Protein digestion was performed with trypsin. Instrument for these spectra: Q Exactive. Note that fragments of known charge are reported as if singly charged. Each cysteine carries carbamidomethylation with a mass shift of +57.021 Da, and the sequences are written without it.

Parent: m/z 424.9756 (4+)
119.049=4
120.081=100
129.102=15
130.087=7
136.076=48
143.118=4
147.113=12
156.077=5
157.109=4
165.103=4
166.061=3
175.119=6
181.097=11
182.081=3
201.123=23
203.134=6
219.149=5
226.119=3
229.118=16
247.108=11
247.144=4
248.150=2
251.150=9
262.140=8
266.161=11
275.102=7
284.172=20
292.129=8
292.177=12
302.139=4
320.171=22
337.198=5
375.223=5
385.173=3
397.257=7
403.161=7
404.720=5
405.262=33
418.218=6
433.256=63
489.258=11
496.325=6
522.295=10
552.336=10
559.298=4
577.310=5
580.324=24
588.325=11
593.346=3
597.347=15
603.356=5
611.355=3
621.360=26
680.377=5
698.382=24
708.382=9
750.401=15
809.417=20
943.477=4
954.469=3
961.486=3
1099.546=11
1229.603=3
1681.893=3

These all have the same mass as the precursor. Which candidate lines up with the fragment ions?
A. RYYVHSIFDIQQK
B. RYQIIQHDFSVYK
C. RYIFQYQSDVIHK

C. For the b and y ions, the match counts are 2 for A, 2 for B and 10 for C.

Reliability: near certain
Fragment ions: 147.113 = y1; 284.172 = y2; 397.257 = y3; 496.325 = y4; 611.355 = y5; 698.382 = y6; 320.171 = b2; 433.256 = b3; 580.324 = b4; 708.382 = b5; 129.102 = y1-H2O; 130.087 = y1-NH3; 266.161 = y2-H2O; 593.346 = y5-H2O; 680.377 = y6-H2O; 809.417 = y7-NH3; 404.720 = y7-H2O(2+); 1099.546 = y9-H2O; 292.177 = a2; 405.262 = a3; 251.150 = internal-IH; 292.129 = internal-QY; 120.081 = immonium F; 136.076 = immonium Y